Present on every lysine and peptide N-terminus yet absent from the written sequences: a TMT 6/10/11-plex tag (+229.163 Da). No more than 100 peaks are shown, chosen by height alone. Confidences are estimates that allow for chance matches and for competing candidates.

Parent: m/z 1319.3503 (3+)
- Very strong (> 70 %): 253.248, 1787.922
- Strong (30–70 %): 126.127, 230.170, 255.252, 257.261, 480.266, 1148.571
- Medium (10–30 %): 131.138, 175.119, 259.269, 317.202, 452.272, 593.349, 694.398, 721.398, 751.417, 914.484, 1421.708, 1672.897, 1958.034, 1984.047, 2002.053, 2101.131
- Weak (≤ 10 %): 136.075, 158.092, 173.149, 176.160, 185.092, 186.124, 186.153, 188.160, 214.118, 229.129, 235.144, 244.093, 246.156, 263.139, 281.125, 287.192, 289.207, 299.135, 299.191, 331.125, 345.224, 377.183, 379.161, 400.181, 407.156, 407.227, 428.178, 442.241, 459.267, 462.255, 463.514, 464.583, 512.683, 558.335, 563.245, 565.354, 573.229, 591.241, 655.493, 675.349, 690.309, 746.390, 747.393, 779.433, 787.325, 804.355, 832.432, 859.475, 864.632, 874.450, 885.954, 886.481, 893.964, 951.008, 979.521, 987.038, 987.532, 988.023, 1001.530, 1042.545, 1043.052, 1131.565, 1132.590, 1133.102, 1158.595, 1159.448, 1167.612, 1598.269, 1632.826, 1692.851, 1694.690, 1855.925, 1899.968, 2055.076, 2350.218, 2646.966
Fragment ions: 175.119 -> y1, 246.156 -> y2, 345.224 -> y3, 459.267 -> y4, 558.335 -> y5, 721.398 -> y6, 1148.571 -> y10, 1421.708 -> y13, 1692.851 -> y16, 1855.925 -> y17, 317.202 -> b1, 480.266 -> b2, 593.349 -> b3, 694.398 -> b4, 751.417 -> b5, 914.484 -> b6, 1042.545 -> b7, 779.433 -> b10²⁺, 1672.897 -> b11, 1787.922 -> b12, 951.008 -> b13²⁺, 2002.053 -> b14, 1001.530 -> b14²⁺, 2101.131 -> b15, 1132.590 -> b16²⁺, 158.092 -> y1-NH3, 229.129 -> y2-NH3, 442.241 -> y4-NH3, 832.432 -> y7-H2O, 462.255 -> b2-H2O, 885.954 -> b12-NH3²⁺, 1984.047 -> b14-H2O, 289.207 -> a1, 452.272 -> a2, 565.354 -> a3, 886.481 -> a6, 185.092 -> int PS, 186.124 -> int VN-CO, 214.118 -> int VN, 235.144 -> int VY-CO, 244.093 -> int NE, 263.139 -> int VY, 281.125 -> int PSN-H2O, 299.135 -> int PSN, 331.125 -> int SNE, 377.183 -> int YVN, 407.156 -> int NEY, 428.178 -> int PSNE, 591.241 -> int PSNEY, 675.349 -> int SKDD, 690.309 -> int PSNEYV, 136.075 -> immonium Y, 230.170 -> cleaved tag, 126.127 -> tag reporter, 131.138 -> tag reporter, 1133.102 -> b16²⁺ iso1
Call: SYITGYQASKDDITVYSALSSVPSNEYVNVAR
Chance of being right: 99%
Modifications: only the fixed ones | Bonds covered: 22 of 31 | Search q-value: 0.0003 | Protein: Translation elongation factor EF1B beta/delta subunit guanine nucleotide exchange domain-containing protein (KIW84_040318, A0A9D4X5T2) | Position in protein: 25-56

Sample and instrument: Biological source: Lathyrus oleraceus subsp. oleraceus. Conditions of this sample: material: seed protein isolate. Proteins were cut into peptides with trypsin. The mass spectrometer used for acquisition was Q Exactive.